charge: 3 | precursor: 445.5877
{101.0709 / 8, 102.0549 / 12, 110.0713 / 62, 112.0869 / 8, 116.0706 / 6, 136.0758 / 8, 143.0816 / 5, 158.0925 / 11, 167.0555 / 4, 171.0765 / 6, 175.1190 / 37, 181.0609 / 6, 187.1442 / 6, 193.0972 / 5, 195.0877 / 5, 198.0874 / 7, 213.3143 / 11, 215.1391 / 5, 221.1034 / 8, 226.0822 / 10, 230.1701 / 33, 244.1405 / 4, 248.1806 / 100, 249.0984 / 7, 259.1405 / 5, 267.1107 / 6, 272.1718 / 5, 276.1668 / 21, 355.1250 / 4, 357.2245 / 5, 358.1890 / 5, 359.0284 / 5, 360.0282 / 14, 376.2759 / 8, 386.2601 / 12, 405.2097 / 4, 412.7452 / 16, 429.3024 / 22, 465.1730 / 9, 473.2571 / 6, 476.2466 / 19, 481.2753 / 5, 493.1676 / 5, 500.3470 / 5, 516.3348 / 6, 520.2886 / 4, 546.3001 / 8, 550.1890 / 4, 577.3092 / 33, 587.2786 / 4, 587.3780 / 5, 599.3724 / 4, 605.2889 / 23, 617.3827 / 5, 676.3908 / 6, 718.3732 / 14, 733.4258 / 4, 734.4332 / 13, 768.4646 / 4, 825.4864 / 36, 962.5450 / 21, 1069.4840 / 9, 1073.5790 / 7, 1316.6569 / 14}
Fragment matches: 175.12: y1, 276.17: y2, 405.21: y3, 476.25: y4, 605.29: y5, 718.37: y6, 429.30: b2, 516.33: b3, 617.38: b4, 158.09: y1-NH3, 259.14: y2-NH3, 587.28: y5-H2O, 599.37: b4-H2O, 357.22: b5-NH3++, 102.05: imm E, 112.09: imm R-NH3, 230.17: whole tag
Leading candidate: AK(+229.16)STLEAETR
Reliability: firm, 99%
Modified residues: a TMT 6/10/11-plex tag on K2
Formula: C53[13C]4H100N15[15N]O20
Precursor mass error: +0.6 ppm
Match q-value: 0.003
Order not fixed by the main ion series: A1-K2

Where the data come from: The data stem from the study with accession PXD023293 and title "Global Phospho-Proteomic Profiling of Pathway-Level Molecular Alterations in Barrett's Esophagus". Sampled organism(s): Homo sapiens. Recorded for this sample: material: esophageal biopsy; multiplexed: Barrett's esophagus, paired adjacent normal and non-Barrett's control biopsies. The digest was prepared with trypsin. The instrument used was Q Exactive HF-X. These are deconvoluted peaks, so an ion of higher charge, the precursor included, can appear at its 1+ m/z.